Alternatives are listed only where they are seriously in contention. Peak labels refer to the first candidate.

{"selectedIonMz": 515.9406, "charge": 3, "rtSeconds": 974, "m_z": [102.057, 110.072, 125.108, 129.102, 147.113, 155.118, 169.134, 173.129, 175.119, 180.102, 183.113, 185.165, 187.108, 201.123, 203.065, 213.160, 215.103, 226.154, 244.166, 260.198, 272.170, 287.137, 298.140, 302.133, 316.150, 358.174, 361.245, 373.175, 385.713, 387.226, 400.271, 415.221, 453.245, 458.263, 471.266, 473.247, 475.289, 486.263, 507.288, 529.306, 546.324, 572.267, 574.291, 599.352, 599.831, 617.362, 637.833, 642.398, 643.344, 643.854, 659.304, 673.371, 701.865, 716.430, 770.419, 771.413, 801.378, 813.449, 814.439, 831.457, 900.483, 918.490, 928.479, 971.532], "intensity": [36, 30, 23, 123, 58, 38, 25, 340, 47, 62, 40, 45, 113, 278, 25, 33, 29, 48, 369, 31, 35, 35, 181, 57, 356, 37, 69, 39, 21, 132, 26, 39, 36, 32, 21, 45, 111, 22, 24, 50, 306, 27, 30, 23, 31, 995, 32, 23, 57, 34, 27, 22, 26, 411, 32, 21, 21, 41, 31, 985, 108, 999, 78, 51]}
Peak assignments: y1 +R = 175.119 | y2 +P = 272.170 | y3 +K = 400.271 | y4 +E = 529.306 | y5 +L = 642.398 | y9 = 971.532 | y9 2+ = 486.263 | y12 2+ +GGL = 599.831 | y13 2+ +S = 643.344 | b13 2+ = 637.833
Putative IDs: {"IM[+15.9949]SGGLGSNALEKPR": "90%"}
Modified residues: oxidation on M2 | Calculated monoisotopic mass: 1544.7981 Da | Precursor mass error: +1.2 ppm | Cleavages seen: 8 of 14 | Precursor neutral mass: 1544.800 Da | Residues the ladder does not order: I1-M2, G4-L6, G7-A10
Probable co-eluting peptide: LSDVAANTLK (2+), giving y1 = 147.113 | b2 = 201.123 | y2 = 260.198 | b3 = 316.150 | y3 = 361.245 | b4 = 415.221 | y4 = 475.289 | y5 = 546.324 | y6 = 617.362 | y7 = 716.430 | y8 = 831.457 | y9 = 918.490

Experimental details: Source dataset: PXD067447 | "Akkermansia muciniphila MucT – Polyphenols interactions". The biological source of the sample is Akkermansia muciniphila ATCC BAA-835. Sample details: strain: MucT (ATCC BAA-835); material: cells; medium: basal medium; treatment: vehicle control; time: 21 h. The digesting enzyme was trypsin. Instrument = Orbitrap Exploris 480; fragmentation = HCD.